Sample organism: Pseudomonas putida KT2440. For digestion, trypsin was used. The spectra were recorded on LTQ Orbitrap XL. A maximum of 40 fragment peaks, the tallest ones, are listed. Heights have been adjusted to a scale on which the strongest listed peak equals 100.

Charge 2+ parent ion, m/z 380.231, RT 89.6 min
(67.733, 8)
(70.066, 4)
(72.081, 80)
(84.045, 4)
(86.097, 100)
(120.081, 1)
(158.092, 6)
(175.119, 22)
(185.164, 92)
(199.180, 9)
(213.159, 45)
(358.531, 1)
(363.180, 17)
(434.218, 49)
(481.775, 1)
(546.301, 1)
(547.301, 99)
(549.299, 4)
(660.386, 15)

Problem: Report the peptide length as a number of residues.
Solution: The peptide has 7 residues.

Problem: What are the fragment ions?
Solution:
72.081,imm(V)
86.097,imm(L/I)
158.092,y1-NH3
175.119,y1
185.164,a2
213.159,b2
363.180,y3
434.218,y4
547.301,y5
660.386,y6

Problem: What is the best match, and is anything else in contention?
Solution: VLIAGMR, confident

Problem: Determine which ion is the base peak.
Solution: The peak at m/z 86.097 comes from imm(L/I), that is, the immonium ion of leucine or isoleucine.